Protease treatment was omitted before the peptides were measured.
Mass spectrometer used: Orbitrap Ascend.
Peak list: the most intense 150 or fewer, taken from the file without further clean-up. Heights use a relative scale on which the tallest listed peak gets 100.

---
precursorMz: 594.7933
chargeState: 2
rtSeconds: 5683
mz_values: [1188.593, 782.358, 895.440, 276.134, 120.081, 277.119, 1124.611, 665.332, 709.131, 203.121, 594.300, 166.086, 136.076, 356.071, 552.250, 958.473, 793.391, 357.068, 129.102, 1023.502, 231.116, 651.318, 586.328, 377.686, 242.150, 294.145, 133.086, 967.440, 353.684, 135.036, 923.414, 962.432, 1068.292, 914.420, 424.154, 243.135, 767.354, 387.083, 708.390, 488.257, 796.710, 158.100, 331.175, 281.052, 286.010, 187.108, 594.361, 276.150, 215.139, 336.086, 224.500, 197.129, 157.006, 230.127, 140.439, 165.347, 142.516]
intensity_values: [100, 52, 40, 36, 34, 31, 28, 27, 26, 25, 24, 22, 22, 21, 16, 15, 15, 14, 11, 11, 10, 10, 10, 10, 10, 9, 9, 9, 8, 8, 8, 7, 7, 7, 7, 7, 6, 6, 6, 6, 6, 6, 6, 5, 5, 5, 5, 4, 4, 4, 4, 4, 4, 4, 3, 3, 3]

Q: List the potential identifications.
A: MVKEYMIQF
Reliability: confident, 99%
Alternative assignments: nothing close

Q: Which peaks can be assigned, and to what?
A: imm F at 120.081, imm Y at 136.076, y1 at 166.086, a2 at 203.121, b2 at 231.116, y2-H2O at 276.134, y2-NH3 at 277.119, y2 at 294.145, internal EYM at 424.154, b4 at 488.257, internal KEYM at 552.250, b5 at 651.318, b6 at 782.358, b7 at 895.440, y7 at 958.473, b8 at 1023.502

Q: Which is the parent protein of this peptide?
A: 3'-5' exoribonuclease HELZ2 (HELZ2, Q9BYK8), residues 1771 to 1779.

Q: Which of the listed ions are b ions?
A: b2, b4, b5, b6, b7 and b8.